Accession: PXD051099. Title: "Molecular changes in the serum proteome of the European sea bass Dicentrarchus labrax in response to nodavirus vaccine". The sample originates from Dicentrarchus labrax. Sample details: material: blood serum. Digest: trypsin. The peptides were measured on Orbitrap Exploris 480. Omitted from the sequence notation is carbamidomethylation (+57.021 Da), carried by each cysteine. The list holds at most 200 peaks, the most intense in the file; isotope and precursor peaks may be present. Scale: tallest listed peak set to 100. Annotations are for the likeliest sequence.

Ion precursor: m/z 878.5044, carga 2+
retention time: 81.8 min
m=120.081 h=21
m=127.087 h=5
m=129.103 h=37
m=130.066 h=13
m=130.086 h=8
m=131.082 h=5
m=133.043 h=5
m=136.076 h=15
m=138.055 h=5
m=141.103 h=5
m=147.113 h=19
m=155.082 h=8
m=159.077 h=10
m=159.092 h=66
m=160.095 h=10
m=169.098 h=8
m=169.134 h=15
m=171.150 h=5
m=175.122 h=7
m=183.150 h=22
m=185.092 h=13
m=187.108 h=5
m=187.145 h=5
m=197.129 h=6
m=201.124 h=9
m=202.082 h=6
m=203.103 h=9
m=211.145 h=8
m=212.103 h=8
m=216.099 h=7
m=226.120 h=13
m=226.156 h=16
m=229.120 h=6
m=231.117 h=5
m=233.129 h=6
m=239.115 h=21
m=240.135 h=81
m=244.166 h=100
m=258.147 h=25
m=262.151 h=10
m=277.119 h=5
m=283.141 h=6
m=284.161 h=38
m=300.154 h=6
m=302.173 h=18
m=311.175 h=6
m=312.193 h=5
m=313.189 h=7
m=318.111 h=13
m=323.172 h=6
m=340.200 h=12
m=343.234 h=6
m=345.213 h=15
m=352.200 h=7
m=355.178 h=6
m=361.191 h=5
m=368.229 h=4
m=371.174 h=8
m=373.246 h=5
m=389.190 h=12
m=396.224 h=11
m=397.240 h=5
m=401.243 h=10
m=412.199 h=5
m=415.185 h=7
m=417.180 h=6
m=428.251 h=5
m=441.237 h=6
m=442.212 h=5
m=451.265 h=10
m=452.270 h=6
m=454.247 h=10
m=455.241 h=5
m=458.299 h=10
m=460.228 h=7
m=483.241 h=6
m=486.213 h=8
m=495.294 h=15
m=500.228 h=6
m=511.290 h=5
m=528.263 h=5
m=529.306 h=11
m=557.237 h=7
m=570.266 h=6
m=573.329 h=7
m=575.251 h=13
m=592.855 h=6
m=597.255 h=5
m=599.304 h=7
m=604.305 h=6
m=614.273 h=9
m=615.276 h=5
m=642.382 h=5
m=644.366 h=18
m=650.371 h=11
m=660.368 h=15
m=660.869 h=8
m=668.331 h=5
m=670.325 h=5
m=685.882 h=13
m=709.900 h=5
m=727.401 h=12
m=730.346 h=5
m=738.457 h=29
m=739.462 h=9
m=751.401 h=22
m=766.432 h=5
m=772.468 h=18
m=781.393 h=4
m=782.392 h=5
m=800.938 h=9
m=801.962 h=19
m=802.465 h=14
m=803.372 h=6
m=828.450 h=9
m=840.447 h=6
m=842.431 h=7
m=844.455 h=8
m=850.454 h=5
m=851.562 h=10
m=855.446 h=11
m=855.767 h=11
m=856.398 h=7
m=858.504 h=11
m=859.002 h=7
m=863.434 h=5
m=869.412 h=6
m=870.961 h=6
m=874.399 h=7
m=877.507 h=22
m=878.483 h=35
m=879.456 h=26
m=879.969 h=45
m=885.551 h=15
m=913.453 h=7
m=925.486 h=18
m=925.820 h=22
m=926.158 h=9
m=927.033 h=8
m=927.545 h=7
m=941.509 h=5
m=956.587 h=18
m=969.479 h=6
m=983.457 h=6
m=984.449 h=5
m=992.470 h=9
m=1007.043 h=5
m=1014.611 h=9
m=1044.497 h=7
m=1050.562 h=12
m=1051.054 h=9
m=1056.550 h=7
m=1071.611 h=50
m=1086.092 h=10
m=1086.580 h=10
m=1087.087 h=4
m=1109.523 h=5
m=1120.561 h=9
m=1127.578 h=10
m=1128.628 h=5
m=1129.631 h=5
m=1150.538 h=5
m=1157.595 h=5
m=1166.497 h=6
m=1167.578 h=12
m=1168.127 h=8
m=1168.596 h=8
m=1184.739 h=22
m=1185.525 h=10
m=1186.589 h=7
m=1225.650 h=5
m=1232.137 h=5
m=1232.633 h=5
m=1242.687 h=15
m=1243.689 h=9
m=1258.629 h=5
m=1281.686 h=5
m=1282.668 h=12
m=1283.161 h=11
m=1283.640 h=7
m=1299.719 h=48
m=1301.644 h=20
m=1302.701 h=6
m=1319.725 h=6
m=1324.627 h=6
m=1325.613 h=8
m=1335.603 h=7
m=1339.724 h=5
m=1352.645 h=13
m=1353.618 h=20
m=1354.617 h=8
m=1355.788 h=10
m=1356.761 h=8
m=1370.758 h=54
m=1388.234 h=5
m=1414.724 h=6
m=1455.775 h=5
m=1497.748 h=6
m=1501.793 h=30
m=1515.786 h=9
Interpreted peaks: 147.113 is y1 +K, 244.166 is y2 +P, 343.234 is y3 +V, 738.457 is y7, 1014.611 is y9 +YL, 1128.628 is y10 +N, 1242.687 is y11 +N, 1355.788 is y12 +L, 203.103 is b2 +TT, 302.173 is b3 +V, 401.243 is b4 +V, 129.103 is y1-18, 130.086 is y1-17, 226.156 is y2-18, 1225.650 is y11-17, 185.092 is b2-18, 284.161 is b3-18, 1282.668 is b12-18, 373.246 is a4, 136.076 is imm Y, 739.462 is y7 iso1, 1129.631 is y10 iso1, 1243.689 is y11 iso1
Sequence: TTVVLNNYLPANIVPK (99%)
Mods: none
Elemental formula: C81H134N20O23
Theoretical neutral mass: 1754.9931 Da
Error: +0.7 ppm
Bond coverage: 10 of 15
Observed mass: 1754.994 Da